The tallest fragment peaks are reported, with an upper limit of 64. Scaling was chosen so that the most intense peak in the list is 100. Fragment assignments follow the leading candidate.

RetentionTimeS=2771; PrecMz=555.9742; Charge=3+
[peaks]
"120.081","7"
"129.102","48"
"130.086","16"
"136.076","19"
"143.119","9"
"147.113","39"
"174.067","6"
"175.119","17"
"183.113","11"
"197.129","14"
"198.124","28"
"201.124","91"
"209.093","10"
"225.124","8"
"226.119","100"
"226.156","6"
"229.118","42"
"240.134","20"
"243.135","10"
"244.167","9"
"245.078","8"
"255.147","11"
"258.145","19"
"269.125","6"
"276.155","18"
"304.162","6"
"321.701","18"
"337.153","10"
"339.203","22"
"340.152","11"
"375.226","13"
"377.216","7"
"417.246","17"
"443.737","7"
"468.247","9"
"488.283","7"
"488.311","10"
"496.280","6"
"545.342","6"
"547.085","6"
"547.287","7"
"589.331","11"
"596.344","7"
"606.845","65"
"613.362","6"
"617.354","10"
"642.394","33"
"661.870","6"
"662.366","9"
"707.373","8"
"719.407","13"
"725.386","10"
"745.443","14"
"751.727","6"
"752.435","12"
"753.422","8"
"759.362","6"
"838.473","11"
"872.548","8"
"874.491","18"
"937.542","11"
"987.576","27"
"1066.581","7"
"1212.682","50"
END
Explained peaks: y1 147.11 | y2 276.16 | y3 375.23 | y4 488.31 | y5 617.35 | y6 745.44 | y7 874.49 | y8 987.58 | y10 1212.68 | y10^2+ 606.85 | y12^2+ 719.41 | b2 229.12 | y1-18 129.10 | y1-17 130.09 | y2-18 258.15 | y11-18^2+ 661.87 | y11-17^2+ 662.37 | a2 201.12 | int PQ-28 198.12 | int IE-18 225.12 | int PQ 226.12 | int IE 243.14 | int PQI 339.20 | int PQIE 468.25 | int PQIEK 596.34 | int PQIEKE 725.39
Ranked matches:
1) VEPQPQIEKEIVEK (firm, 99%)
Calculated mass: 1664.8985 Da
Intensity explained: 64%
Backbone bonds with an ion: 10 of 13
Protein match: Hemogen (HEMGN, Q9BXL5)
Precursor neutral mass: 1664.901 Da

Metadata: Sample source (organism): Homo sapiens. The sample: clinical group: histologically normal; time: fetal; material: liver; extract: basic reversed-phase peptide fractionation; method: basic reversed-phase fractionation, LTQ Orbitrap Elite; fraction: 07. Proteins were cut into peptides with trypsin. Fragmentation used: HCD.